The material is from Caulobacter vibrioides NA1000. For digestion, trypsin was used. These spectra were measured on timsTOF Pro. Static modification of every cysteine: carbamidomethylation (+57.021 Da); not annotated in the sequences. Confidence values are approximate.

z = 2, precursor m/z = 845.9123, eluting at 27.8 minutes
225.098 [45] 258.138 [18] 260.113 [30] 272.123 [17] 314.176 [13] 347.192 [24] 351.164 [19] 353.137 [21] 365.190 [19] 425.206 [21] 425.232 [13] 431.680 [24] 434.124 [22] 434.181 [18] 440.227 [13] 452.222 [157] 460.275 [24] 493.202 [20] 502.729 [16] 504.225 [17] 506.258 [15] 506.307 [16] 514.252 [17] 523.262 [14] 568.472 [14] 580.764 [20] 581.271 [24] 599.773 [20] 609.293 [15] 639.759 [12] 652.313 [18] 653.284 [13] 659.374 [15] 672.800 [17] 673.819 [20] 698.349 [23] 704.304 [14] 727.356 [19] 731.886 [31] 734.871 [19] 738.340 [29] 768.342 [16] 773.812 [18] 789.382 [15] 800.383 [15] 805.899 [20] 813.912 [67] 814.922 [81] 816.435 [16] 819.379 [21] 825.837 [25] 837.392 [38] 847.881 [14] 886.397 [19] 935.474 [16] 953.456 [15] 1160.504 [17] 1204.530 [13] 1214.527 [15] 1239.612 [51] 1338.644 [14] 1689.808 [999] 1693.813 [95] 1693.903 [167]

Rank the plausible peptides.
SHAGVAQSM(+15.99)FQALAEK [99%]

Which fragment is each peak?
{"225.098": "b2", "347.192": "y3", "452.222": "b5", "460.275": "y4", "523.262": "b6", "580.764": "b11++", "659.374": "y6", "698.349": "y13++", "738.340": "b8", "813.912": "precursor-CH4SO++", "837.392": "precursor-NH3++", "935.474": "y8-H2O", "1160.504": "b11", "1214.527": "b12-NH3", "1239.612": "y11"}